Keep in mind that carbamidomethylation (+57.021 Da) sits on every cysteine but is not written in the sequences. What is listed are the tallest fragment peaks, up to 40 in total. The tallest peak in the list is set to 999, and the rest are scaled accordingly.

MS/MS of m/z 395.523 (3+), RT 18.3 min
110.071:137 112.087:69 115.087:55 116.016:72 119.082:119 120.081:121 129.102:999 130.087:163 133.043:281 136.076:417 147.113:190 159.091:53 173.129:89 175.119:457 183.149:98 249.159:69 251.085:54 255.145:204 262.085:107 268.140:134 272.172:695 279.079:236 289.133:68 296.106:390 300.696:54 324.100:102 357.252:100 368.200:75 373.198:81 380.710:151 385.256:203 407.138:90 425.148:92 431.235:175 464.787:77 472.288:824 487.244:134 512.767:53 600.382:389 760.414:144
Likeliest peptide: CYTCKSLPR
Confidence in the match: secure
Intensity explained: 62%; Measured neutral mass: 1183.547 Da; Residues whose order the peaks leave open: none
Fragment matches:
- 175.119: y(1)
- 272.172: y(2)
- 385.256: y(3)
- 472.288: y(4)
- 600.382: y(5)
- 300.696: y(5)++
- 760.414: y(6)
- 380.710: y(6)++
- 431.235: y(7)++
- 512.767: y(8)++
- 324.100: b(2)
- 425.148: b(3)
- 255.145: y(2)-NH3
- 407.138: b(3)-H2O
- 133.043: a(1)
- 296.106: a(2)
- 262.085: int. TC
- 289.133: int. CK
- 112.087: R-NH3 immonium
- 136.076: Y immonium

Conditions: Sample details: run type: standard. Which fragmentation method? HCD. No biological sample was used; the peptides were synthesised.